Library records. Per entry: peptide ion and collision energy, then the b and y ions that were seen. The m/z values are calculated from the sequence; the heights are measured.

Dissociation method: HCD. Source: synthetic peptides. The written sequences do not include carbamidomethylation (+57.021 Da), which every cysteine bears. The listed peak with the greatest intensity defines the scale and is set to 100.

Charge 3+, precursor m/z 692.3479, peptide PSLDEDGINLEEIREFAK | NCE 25
989.4918 / 100 y17++, 945.9758 / 99 y16++, 889.4338 / 81 y15++, 831.9203 / 46 y14++, 185.0921 / 46 b2, 709.8856 / 36 y12++, 767.3990 / 29 y13++, 413.2031 / 22 b4, 147.1128 / 17 y1, 624.8328 / 15 y10++
298.1761 / 14 b3, 542.2457 / 11 b5, 511.2693 / 11 y8++, 657.2726 / 9 b6, 1021.5313 / 8 y8, 382.2267 / 7 y6++, 855.9127 / 7 b15++, 218.1499 / 6 y2, 365.2183 / 6 y3, 964.9655 / 6 b17++
892.4887 / 6 y7, 650.3621 / 6 y5, 941.4211 / 5 b9, 929.4469 / 5 b16++, 681.3748 / 5 y11++, 714.2941 / 5 b7, 1134.6154 / 4 y9

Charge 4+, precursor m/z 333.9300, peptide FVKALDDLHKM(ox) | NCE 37
431.2071 / 100 y3, 294.1482 / 95 y2, 774.3451 / 43 y6, 544.2912 / 33 y4, 166.0532 / 31 y1, 216.1072 / 24 y3++, 272.6492 / 19 y4++, 659.3181 / 19 y5, 387.6762 / 16 y6++, 446.2762 / 15 b4
247.1441 / 8 b2, 887.4291 / 8 y7, 330.1627 / 7 y5++, 444.2182 / 7 y7++, 958.4662 / 4 y8

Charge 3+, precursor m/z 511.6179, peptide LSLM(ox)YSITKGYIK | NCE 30
710.3812 / 100 y12++, 610.3232 / 69 y10++, 666.8652 / 55 y11++, 1072.6038 / 39 y9, 201.1234 / 34 b2, 909.5404 / 30 y8, 709.4243 / 25 y6, 147.1128 / 24 y1, 536.8055 / 21 y9++, 480.2816 / 13 y4
822.5084 / 12 y7, 608.3766 / 9 y5, 260.1969 / 7 y2, 1219.6392 / 6 y10, 455.2738 / 5 y8++, 355.2158 / 5 y6++, 411.7578 / 3 y7++, 461.2428 / 3 b4, 423.2602 / 3 y3, 1273.6497 / 3 b11
555.7968 / 3 b10++, 314.2074 / 2 b3, 624.3062 / 2 b5

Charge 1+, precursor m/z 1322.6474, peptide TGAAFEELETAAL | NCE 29
706.3043 / 100 b7, 819.3883 / 98 b8, 948.4309 / 68 b9, 577.2617 / 65 b6, 448.2191 / 40 b5, 301.1506 / 36 b4, 1049.4786 / 35 b10, 1120.5157 / 20 b11, 230.1135 / 16 b3, 1191.5529 / 16 b12
875.4357 / 4 y8, 375.2238 / 3 y4, 203.1390 / 3 y2, 504.2664 / 3 y5, 617.3505 / 3 y6, 159.0764 / 3 b2, 274.1761 / 1 y3

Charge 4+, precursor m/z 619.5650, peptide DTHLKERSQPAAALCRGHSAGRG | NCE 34
670.3450 / 100 y19+++, 708.0397 / 90 y20+++, 690.8493 / 43 y14++, 354.1408 / 24 b3, 606.8044 / 21 y12++, 548.2807 / 18 b9++, 627.6467 / 17 y18+++, 753.7260 / 17 y21+++, 642.3229 / 15 y13++, 467.2249 / 11 b4
641.3114 / 11 y7, 571.2858 / 10 y11++, 612.3162 / 8 b16+++, 217.0819 / 7 b2

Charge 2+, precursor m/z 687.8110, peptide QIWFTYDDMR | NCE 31
1133.4720 / 100 y8, 947.3928 / 66 y7, 800.3243 / 62 y6, 306.1594 / 49 y2, 242.1499 / 27 b2, 175.1190 / 25 y1, 699.2767 / 25 y5, 536.2133 / 8 y4, 421.1864 / 7 y3, 428.2292 / 5 b3

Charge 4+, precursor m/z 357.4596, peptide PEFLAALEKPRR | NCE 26
435.2694 / 100 y7++, 399.7509 / 65 y6++, 374.1711 / 39 b3, 470.7880 / 36 y8++, 343.2088 / 31 y5++, 227.1026 / 21 b2, 487.2551 / 20 b4, 278.6875 / 15 y4++, 558.2922 / 8 b5, 175.1190 / 7 y1
290.5154 / 7 y7+++, 428.2728 / 6 y3, 266.8363 / 5 y6+++, 527.3300 / 5 y9++, 629.3293 / 3 b6, 314.1944 / 3 y8+++, 214.6400 / 2 y3++, 556.3678 / 1 y4, 685.4104 / 1 y5, 351.8891 / 1 y9+++

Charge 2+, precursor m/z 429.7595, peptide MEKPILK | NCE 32
470.3337 / 100 y4, 598.4286 / 62 y5, 727.4713 / 56 y6, 147.1128 / 44 y1, 260.1969 / 39 y2, 261.0904 / 20 b2, 599.3221 / 13 b5, 712.4062 / 8 b6, 373.2809 / 7 y3, 389.1853 / 5 b3
486.2381 / 3 b4, 299.7180 / 3 y5++, 364.2393 / 3 y6++, 235.6705 / 1 y4++, 300.1647 / 1 b5++

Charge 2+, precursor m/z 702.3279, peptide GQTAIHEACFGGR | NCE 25
933.3995 / 100 y8, 609.7878 / 47 y11++, 796.3406 / 35 y7, 467.2034 / 32 y8++, 1046.4836 / 31 y9, 667.2980 / 26 y6, 358.1721 / 21 b4, 608.3151 / 21 b6, 559.2640 / 18 y10++, 523.7454 / 15 y9++
737.3577 / 15 b7, 1117.5208 / 14 y10, 186.0873 / 14 b2, 1218.5684 / 14 y11, 471.2562 / 13 b5, 596.2609 / 11 y5, 287.1350 / 10 b3, 436.2303 / 6 y4, 808.3948 / 6 b8, 289.1619 / 6 y3
1115.4939 / 2 b10, 232.1404 / 2 y2, 175.1190 / 1 y1

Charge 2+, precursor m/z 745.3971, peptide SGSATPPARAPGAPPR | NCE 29
543.8120 / 100 y11++, 1121.5698 / 91 b13, 594.3358 / 53 y6, 369.2245 / 51 y3, 175.1190 / 25 y1, 404.1776 / 24 b5, 665.3729 / 23 y7

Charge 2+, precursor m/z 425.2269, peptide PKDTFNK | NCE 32
624.2988 / 100 y5, 752.3937 / 80 y6, 147.1128 / 48 y1, 261.1557 / 40 y2, 509.2718 / 39 y4, 226.1550 / 29 b2, 341.1819 / 24 b3

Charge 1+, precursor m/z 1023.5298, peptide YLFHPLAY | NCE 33
561.2820 / 100 b4, 463.2551 / 76 y4, 277.1547 / 64 b2, 600.3140 / 17 y5, 424.2231 / 16 b3, 253.1183 / 15 y2, 182.0812 / 14 y1, 658.3348 / 13 b5, 771.4188 / 12 b6, 366.2024 / 10 y3
842.4559 / 9 b7

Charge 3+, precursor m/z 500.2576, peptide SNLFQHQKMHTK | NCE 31
649.3453 / 100 y10++, 202.0822 / 98 b2, 592.8033 / 98 y9++, 455.2398 / 36 y7++, 248.1605 / 28 y2, 519.2691 / 21 y8++, 706.3668 / 19 y11++, 147.1128 / 19 y1, 909.4724 / 18 y7, 315.1663 / 15 b3
516.2599 / 14 y4, 772.4134 / 14 y6, 385.2194 / 13 y3, 644.3549 / 12 y5, 626.3062 / 7 b10++, 462.2347 / 3 b4, 676.8300 / 3 b11++, 1037.5309 / 3 y8, 386.7104 / 3 y6++, 322.6811 / 3 y5++
727.3522 / 2 b6, 428.2090 / 1 b7++, 492.2565 / 1 b8++, 557.7767 / 1 b9++, 590.2933 / 1 b5

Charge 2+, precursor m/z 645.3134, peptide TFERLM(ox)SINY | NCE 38
182.0812 / 100 y1, 881.4186 / 98 b7, 534.2671 / 56 b4, 794.3865 / 54 b6, 296.1241 / 44 y2, 249.1234 / 36 b2, 647.3511 / 33 b5, 994.5026 / 21 b8, 397.6969 / 10 b6++